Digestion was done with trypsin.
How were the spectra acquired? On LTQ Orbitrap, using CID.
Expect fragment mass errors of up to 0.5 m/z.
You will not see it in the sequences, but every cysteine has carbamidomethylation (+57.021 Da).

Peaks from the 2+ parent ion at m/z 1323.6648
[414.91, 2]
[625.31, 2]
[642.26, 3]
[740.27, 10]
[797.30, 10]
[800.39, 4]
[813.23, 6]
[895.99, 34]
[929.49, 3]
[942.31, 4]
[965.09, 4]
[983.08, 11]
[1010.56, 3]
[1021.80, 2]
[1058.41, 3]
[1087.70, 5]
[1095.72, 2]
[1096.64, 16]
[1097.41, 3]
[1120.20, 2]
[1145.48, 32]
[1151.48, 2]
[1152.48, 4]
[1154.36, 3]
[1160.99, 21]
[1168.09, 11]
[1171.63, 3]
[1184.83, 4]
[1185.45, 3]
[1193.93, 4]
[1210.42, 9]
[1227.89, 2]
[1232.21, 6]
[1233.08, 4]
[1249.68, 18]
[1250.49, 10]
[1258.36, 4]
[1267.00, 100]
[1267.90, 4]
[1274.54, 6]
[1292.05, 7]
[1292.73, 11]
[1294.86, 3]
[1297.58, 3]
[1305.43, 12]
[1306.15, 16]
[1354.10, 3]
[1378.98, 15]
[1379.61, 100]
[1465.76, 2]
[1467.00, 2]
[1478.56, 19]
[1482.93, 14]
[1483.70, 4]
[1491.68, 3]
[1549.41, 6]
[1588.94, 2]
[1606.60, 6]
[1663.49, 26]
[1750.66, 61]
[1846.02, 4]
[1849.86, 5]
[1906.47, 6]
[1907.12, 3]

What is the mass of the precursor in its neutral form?
2645.315 Da, i.e. (m/z − 1.00728) × 2.

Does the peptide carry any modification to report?
Yes, record acetylation on the N-terminus.

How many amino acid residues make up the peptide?
Peptide length = 26 residues.

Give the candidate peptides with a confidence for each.
[+42.0106]-ALVEGNNGVSGGAVSFSEEQEALVLK
Certainty: high
Also possible: none in contention

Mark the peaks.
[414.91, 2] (none)
[625.31, 2] (none)
[642.26, 3] (none)
[740.27, 10] (b(7))
[797.30, 10] (b(8))
[800.39, 4] (y(7))
[813.23, 6] (none)
[895.99, 34] (b(9))
[929.49, 3] (y(8))
[942.31, 4] (none)
[965.09, 4] (b(10)-H2O)
[983.08, 11] (b(10))
[1010.56, 3] (none)
[1021.80, 2] (none)
[1058.41, 3] (y(9))
[1087.70, 5] (none)
[1095.72, 2] (none)
[1096.64, 16] (y(22) 2+)
[1097.41, 3] (none)
[1120.20, 2] (none)
[1145.48, 32] (y(10))
[1151.48, 2] (b(13)-NH3)
[1152.48, 4] (none)
[1154.36, 3] (none)
[1160.99, 21] (y(23) 2+)
[1168.09, 11] (b(13))
[1171.63, 3] (none)
[1184.83, 4] (none)
[1185.45, 3] (none)
[1193.93, 4] (none)
[1210.42, 9] (y(24) 2+)
[1227.89, 2] (none)
[1232.21, 6] (none)
[1233.08, 4] (none)
[1249.68, 18] (none)
[1250.49, 10] (none)
[1258.36, 4] (none)
[1267.00, 100] (y(25) 2+)
[1267.90, 4] (none)
[1274.54, 6] (y(11)-H2O)
[1292.05, 7] (none)
[1292.73, 11] (y(11))
[1294.86, 3] (none)
[1297.58, 3] (none)
[1305.43, 12] (none)
[1306.15, 16] (none)
[1354.10, 3] (none)
[1378.98, 15] (none)
[1379.61, 100] (y(12))
[1465.76, 2] (none)
[1467.00, 2] (none)
[1478.56, 19] (y(13))
[1482.93, 14] (none)
[1483.70, 4] (none)
[1491.68, 3] (none)
[1549.41, 6] (none)
[1588.94, 2] (none)
[1606.60, 6] (y(15))
[1663.49, 26] (y(16))
[1750.66, 61] (y(17))
[1846.02, 4] (none)
[1849.86, 5] (y(18))
[1906.47, 6] (none)
[1907.12, 3] (none)